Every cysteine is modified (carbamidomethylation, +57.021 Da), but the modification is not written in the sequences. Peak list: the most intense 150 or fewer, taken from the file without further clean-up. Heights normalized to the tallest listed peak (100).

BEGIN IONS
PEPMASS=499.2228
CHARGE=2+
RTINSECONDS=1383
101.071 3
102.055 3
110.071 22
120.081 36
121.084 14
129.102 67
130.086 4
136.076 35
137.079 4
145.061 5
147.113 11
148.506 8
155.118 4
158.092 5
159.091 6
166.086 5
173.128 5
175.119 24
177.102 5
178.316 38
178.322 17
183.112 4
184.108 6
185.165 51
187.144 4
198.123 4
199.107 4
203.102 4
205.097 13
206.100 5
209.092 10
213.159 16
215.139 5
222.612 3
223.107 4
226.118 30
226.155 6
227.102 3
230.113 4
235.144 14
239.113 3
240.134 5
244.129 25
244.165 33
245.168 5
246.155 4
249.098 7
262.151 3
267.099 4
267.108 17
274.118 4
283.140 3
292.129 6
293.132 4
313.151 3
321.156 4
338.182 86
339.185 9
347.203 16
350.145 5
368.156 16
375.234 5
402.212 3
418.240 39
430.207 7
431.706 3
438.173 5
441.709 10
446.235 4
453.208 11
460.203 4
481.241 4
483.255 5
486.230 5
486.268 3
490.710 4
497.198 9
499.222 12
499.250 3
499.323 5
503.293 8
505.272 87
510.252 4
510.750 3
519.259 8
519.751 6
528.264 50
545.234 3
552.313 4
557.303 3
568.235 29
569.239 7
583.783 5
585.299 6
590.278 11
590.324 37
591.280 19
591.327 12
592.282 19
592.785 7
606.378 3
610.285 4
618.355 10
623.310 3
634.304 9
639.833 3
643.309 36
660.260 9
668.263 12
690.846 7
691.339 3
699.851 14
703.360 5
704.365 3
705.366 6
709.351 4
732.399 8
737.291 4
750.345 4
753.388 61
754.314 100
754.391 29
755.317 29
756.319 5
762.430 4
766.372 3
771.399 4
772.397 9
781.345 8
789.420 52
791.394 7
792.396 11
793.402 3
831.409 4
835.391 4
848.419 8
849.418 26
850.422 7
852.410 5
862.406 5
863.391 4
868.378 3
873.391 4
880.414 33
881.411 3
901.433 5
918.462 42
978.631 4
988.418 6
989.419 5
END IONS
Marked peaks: 754.314 (y5); 338.182 (y2); 136.076 (imm Y); 226.118 (b2-H2O); 755.317 (y5 iso1); 568.235 (y4); 244.129 (b2); 175.119 (y1); 499.222 (parent^2); 453.208 (y3); 441.709 (y6^2); 660.260 (b5); 339.185 (y2 iso1); 430.207 (b3); 569.239 (y4 iso1); 159.091 (imm W); 158.092 (y1-NH3); 756.319 (y5 iso2); 321.156 (y2-NH3); 490.710 (parent-NH3^2); 137.079 (imm Y iso1); 737.291 (y5-NH3); 227.102 (b2-NH3); 545.234 (b4); 402.212 (a3)
Proposed sequence: DKWDDYR [99%]
Chemical formula: C44H60N12O15; Calculated monoisotopic mass: 996.4301 Da; Error: +0.9 ppm; Intensity explained: 25%; Bond coverage: 6 of 6; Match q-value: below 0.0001
Likely also present: VLTEHEGNISATAR (3+, m/z 499.93): 213.159 (b2); 246.155 (y2); 347.203 (y3); 418.240 (y4); 505.272 (y5); 618.355 (y6); 709.351 (b6); 732.399 (y7); 766.372 (b7); 789.420 (y8); 880.414 (b8); 918.462 (y9)

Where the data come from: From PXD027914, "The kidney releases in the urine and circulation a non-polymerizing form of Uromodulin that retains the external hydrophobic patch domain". Experimental condition: organism: Homo sapiens; method: Orbitrap Fusion Lumos, trypsin digest, EThcD. The digesting enzyme was trypsin. Precursors were fragmented using HCD.